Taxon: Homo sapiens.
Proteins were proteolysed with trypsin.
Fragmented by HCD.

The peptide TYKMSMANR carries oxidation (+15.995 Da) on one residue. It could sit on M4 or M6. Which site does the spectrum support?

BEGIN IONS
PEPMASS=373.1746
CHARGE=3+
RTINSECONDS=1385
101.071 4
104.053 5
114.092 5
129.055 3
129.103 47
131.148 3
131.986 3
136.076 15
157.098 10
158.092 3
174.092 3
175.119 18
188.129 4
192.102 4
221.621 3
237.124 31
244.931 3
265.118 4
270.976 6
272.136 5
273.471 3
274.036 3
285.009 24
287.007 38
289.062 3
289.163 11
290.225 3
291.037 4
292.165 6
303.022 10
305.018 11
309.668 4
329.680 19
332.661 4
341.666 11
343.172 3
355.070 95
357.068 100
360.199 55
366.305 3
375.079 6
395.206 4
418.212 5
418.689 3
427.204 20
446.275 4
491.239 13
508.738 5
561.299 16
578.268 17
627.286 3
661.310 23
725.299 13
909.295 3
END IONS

The peptide is TYKM(ox)SMANR; the site is M4. y4 at 491.239, y5 at 578.268 and b5 at 627.286 can be explained by M4 but not by M6.

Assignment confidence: firm
Interpreted peaks: immonium M = 104.05; immonium Y = 136.08; y1-NH3 = 158.09; y1 = 175.12; a2 = 237.12; b2 = 265.12; y2-NH3 = 272.14; y2 = 289.16; y3-NH3 = 343.17; y3 = 360.20; y7-CH4SO^2 = 395.21; y7-NH3^2 = 418.69; y7^2 = 427.20; y4 = 491.24; y8^2 = 508.74; y5 = 578.27; b5 = 627.29; y6-CH4SO = 661.31; y6 = 725.30